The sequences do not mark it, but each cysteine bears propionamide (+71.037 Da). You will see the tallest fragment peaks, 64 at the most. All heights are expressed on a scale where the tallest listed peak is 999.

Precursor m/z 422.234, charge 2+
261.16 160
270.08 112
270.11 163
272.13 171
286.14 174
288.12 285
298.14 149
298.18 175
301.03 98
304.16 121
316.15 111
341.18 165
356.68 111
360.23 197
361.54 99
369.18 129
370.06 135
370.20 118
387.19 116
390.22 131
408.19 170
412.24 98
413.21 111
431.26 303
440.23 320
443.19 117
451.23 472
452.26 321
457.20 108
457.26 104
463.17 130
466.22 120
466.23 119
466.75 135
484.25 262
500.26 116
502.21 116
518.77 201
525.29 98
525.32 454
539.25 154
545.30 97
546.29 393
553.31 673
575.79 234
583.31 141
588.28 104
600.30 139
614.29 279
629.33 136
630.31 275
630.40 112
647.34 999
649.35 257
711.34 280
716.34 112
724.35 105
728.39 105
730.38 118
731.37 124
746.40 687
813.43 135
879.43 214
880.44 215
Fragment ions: 261.16 y2+, 360.23 y3+, 431.26 y4+, 546.29 y5+, 647.34 y6+, 746.40 y7+, 298.18 b3+, 413.21 b4+, 484.25 b5+, 583.31 b6+, 629.33 y6-H2O+, 630.31 y6-NH3+, 728.39 y7-H2O+, 466.23 b5-H2O+, 270.11 internal-TDA-H2O, 286.14 internal-DAV, 288.12 internal-TDA, 298.14 internal-VTD-H2O, 316.15 internal-VTD, 387.19 internal-VTDA
Proposed peptides: {"PVTDAVNK": "99%"}
Modified residues: none | Intensity explained: 39% | Cleavages seen: 6 of 7 | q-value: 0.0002 | Protein match: Plectin (PLEC, Q15149) | Location: 4468-4475 | Protein's organism: Homo sapiens | Precursor neutral mass: 842.453 Da | Order not shown by the fragments: N7-K8

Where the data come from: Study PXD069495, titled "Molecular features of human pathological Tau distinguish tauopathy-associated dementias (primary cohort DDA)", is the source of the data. Organism: Homo sapiens. Sample conditions: material: cerebral cortex; clinical group: Alzheimer disease; extract: sarkosyl-insoluble fraction. Proteolysis: trypsin. Tandem mass spectra were obtained on timsTOF Pro.